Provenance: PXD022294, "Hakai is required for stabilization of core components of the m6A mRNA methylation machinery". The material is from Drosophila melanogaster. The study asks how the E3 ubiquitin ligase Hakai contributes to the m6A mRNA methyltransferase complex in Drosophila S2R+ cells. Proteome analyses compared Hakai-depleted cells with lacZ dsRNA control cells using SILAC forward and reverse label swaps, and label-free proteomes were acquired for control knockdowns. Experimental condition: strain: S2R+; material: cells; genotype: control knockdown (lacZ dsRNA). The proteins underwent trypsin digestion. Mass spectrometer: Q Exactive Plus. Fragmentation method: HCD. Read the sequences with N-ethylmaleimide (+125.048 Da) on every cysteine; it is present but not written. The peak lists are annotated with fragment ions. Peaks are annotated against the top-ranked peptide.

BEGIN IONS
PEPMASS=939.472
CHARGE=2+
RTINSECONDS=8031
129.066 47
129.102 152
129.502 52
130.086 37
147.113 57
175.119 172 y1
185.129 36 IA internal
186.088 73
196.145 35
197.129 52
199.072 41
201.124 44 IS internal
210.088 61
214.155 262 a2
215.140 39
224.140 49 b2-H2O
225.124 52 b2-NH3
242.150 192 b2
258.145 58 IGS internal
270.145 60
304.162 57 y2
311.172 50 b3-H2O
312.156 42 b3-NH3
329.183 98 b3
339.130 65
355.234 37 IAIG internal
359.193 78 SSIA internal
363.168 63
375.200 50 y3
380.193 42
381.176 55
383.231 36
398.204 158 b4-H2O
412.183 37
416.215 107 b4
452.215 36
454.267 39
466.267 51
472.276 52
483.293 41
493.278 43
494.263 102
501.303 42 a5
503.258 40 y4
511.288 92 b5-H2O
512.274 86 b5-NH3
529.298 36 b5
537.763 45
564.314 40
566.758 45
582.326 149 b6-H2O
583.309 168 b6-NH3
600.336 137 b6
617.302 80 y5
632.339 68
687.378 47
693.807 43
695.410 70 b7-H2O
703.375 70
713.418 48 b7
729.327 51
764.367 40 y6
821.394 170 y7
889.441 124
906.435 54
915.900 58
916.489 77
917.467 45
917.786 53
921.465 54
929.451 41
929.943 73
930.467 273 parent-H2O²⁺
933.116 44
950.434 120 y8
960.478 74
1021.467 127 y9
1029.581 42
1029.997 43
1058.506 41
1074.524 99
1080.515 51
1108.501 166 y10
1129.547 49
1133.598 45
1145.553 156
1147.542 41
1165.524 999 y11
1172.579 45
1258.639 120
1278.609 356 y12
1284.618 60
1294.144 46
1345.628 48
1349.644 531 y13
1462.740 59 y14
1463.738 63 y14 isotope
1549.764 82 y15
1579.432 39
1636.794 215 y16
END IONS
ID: QISSIAIGSAEGFNQAER - 99%
Modified residues: none
Chemical formula: C79H128N24O29
Calculated mass: 1876.9279 Da
Intensity explained: 63%
Cleavages seen: 16 of 17
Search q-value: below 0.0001
Order taken from the database: Q1-I2